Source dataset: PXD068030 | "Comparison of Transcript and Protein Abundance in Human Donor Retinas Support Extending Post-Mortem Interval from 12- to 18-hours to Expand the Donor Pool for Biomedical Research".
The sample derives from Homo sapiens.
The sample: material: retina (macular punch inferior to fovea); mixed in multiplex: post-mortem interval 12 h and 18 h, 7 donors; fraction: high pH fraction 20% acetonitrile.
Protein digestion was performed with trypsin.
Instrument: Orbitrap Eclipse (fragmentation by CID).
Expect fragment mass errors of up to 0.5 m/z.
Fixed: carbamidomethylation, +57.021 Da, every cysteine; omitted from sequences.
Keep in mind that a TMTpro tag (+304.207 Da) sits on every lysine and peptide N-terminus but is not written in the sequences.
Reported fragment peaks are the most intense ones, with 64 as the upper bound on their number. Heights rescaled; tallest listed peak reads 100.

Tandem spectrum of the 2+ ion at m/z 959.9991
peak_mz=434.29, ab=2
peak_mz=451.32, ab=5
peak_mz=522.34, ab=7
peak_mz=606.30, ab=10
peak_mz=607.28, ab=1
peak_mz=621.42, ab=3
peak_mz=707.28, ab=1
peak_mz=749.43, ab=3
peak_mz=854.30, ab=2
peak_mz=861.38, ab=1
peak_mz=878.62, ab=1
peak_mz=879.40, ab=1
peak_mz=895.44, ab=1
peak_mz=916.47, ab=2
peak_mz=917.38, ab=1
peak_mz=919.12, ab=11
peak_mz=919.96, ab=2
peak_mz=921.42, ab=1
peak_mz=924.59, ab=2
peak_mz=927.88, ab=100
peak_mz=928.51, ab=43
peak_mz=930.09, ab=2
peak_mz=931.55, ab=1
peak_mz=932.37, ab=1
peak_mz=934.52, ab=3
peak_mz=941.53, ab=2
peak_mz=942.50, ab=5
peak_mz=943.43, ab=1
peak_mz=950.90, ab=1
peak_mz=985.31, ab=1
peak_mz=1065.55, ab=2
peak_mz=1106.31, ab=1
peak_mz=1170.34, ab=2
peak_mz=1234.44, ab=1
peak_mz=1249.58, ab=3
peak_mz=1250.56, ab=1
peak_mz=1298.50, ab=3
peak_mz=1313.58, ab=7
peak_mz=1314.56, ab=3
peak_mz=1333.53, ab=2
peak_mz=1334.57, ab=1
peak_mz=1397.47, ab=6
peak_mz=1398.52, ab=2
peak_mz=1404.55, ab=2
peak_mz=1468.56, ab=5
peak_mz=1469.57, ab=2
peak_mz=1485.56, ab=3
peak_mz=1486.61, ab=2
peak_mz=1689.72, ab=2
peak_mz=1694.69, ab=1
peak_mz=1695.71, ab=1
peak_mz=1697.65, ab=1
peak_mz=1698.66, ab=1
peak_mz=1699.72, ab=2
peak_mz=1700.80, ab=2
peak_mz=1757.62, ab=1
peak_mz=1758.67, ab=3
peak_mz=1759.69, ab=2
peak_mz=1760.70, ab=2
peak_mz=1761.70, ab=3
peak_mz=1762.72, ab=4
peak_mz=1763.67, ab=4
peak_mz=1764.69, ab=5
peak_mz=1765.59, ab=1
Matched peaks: {"y1": 451.32, "y2": 522.34, "b3": 606.30, "b3 13C": 607.28, "y3": 621.42, "y4": 749.43, "y6": 934.52, "y7": 1065.55, "b8": 1170.34, "b9": 1298.50, "y9": 1313.58, "y9 13C": 1314.56, "b10": 1397.47, "b10 13C": 1398.52, "b11": 1468.56, "b11 13C": 1469.57, "y11": 1485.56, "y11 13C": 1486.61}
Rank 1: EGDTM(+15.99)MGQQVAK
Chance of being right: 95%
Modifications: oxidation on M5; Monoisotopic mass: 1917.9785 Da; Share of listed intensity explained: 23%; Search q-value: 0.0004; Protein's organism: Homo sapiens; Observed mass: 1917.984 Da; Order not shown by the fragments: G2-D3, T4-M5, G7-Q8